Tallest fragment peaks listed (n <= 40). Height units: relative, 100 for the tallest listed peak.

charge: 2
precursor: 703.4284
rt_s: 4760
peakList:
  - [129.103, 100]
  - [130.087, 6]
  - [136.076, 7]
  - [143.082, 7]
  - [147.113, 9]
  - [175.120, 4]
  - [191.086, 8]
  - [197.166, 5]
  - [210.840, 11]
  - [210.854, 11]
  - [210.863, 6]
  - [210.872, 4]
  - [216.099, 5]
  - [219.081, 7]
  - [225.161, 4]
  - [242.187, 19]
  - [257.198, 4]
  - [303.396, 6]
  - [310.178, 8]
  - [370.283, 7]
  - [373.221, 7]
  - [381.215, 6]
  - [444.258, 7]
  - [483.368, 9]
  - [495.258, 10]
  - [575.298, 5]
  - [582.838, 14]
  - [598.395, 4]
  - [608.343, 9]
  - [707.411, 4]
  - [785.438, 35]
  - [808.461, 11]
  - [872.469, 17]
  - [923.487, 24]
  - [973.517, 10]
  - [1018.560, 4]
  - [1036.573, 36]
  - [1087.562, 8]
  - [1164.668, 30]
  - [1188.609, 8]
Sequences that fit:
1) LKKLDTVINAYK 0.99
Modifications: none
Formula: C65H112N16O18
Mass error: +5.8 ppm
Matched intensity: 66%
Backbone bonds with an ion: 10 of 11
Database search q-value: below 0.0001
Neutral mass: 1404.842 Da
Order taken from the database: L1-K2
Labelled peaks:
147.113,y1
310.178,y2
381.215,y3
495.258,y4
608.343,y5
707.411,y6
808.461,y7
923.487,y8
1036.573,y9
1164.668,y10
582.838,y10++
242.187,b2
370.283,b3
483.368,b4
598.395,b5
129.103,y1-H2O
130.087,y1-NH3
1018.560,y9-H2O
225.161,b2-NH3
257.198,int. KK
136.076,Y immonium

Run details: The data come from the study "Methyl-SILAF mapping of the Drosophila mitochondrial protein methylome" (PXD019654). The material is from Drosophila melanogaster. Enzymatic digestion was performed using trypsin. Note that fragmentation was by HCD.